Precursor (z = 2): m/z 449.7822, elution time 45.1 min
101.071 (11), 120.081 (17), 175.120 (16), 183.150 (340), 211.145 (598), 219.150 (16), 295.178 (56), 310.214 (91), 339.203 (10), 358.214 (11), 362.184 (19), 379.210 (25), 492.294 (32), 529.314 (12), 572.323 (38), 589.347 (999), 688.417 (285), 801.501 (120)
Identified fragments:
m/z 175.12: y1 +R
m/z 379.21: y3 +FG
m/z 492.29: y4 +L
m/z 589.35: y5 +P
m/z 295.18: y5 2+
m/z 688.42: y6 +V
m/z 801.50: y7 +L
m/z 211.15: b2 +PL
m/z 310.21: b3 +V
m/z 362.18: y3-NH3
m/z 572.32: y5-NH3
m/z 183.15: a2
m/z 358.21: int(PLF)
m/z 120.08: immonium F
Ranked matches:
  PLVPLFGR - 0.99
Modifications: none | Elemental formula: C44H71N11O9 | Theoretical neutral mass: 897.5436 Da | Error: +6.9 ppm | Share of listed intensity explained: 98% | Bonds covered: 6 of 7 | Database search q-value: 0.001 | Protein: Peptidase, M16 family (DVU_0941, Q72DI8) | Residues: 565-572 | Species: Nitratidesulfovibrio vulgaris | Measured neutral mass: 897.550 Da | Specificity: one end was not made by the enzyme | Stretches of unproven order: F6-G7

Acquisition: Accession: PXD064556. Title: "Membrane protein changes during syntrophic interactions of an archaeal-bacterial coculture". Species listed for the study: Nitratidesulfovibrio vulgaris str. Hildenborough and Methanococcus maripaludis S2. Sample conditions: material: whole cells; medium: CCMA medium, anaerobic, 37 °C; time: stationary phase. Enzyme used for proteolysis: trypsin. Spectra from Orbitrap Exploris 480, fragmentation method HCD.